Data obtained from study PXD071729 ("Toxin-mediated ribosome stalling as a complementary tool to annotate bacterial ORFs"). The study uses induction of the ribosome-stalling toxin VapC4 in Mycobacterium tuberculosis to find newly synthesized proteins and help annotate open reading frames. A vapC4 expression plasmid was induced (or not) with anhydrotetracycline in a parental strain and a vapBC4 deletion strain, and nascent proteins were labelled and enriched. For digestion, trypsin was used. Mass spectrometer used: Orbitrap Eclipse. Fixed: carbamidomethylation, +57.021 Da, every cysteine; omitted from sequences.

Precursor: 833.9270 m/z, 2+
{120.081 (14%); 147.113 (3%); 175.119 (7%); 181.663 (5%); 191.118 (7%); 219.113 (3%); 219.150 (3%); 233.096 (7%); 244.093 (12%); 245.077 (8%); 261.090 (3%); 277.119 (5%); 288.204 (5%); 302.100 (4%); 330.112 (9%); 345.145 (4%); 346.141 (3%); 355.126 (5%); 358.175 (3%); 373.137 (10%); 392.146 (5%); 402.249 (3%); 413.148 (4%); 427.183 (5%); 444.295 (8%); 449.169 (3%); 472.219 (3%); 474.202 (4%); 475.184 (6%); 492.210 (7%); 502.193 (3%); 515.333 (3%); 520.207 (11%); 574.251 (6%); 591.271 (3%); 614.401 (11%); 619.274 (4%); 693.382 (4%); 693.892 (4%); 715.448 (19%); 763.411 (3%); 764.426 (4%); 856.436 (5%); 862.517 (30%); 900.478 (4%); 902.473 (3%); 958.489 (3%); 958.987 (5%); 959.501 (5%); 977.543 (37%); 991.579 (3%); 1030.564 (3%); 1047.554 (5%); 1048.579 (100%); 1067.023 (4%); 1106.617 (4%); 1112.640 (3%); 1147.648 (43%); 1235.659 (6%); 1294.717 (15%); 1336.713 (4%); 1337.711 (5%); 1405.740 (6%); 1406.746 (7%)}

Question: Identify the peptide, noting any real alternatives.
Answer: AGDEFVADFTGLGLVR, probability 99%

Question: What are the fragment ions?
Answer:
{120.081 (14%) [imm. F]; 147.113 (3%) [?]; 175.119 (7%) [y1]; 181.663 (5%) [?]; 191.118 (7%) [?]; 219.113 (3%) [?]; 219.150 (3%) [?]; 233.096 (7%) [?]; 244.093 (12%) [b3]; 245.077 (8%) [int(DE)]; 261.090 (3%) [?]; 277.119 (5%) [int(EF)]; 288.204 (5%) [?]; 302.100 (4%) [int(GDE)]; 330.112 (9%) [?]; 345.145 (4%) [?]; 346.141 (3%) [?]; 355.126 (5%) [b4-H2O]; 358.175 (3%) [?]; 373.137 (10%) [b4]; 392.146 (5%) [int(DEF)]; 402.249 (3%) [?]; 413.148 (4%) [?]; 427.183 (5%) [?]; 444.295 (8%) [y4]; 449.169 (3%) [int(GDEF)]; 472.219 (3%) [?]; 474.202 (4%) [?]; 475.184 (6%) [?]; 492.210 (7%) [a5]; 502.193 (3%) [b5-H2O]; 515.333 (3%) [?]; 520.207 (11%) [b5]; 574.251 (6%) [?]; 591.271 (3%) [?]; 614.401 (11%) [y6]; 619.274 (4%) [b6]; 693.382 (4%) [?]; 693.892 (4%) [?]; 715.448 (19%) [y7]; 763.411 (3%) [?]; 764.426 (4%) [?]; 856.436 (5%) [?]; 862.517 (30%) [y8]; 900.478 (4%) [?]; 902.473 (3%) [?]; 958.489 (3%) [?]; 958.987 (5%) [?]; 959.501 (5%) [?]; 977.543 (37%) [y9]; 991.579 (3%) [?]; 1030.564 (3%) [y10-H2O]; 1047.554 (5%) [?]; 1048.579 (100%) [y10]; 1067.023 (4%) [?]; 1106.617 (4%) [?]; 1112.640 (3%) [?]; 1147.648 (43%) [y11]; 1235.659 (6%) [?]; 1294.717 (15%) [y12]; 1336.713 (4%) [?]; 1337.711 (5%) [?]; 1405.740 (6%) [y13-H2O]; 1406.746 (7%) [y13-NH3]}

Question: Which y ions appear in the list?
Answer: y1, y4, y6, y7, y8, y9, y10, y11 and y12.

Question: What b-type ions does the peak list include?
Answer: b3, b4, b5 and b6.

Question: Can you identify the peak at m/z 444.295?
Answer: m/z 444.295 is due to y4, that is, the last 4 residues (GLVR), charge 1+.

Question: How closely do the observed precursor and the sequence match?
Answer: Using the theoretical m/z of 833.9254, one obtains an error of +1.9 ppm.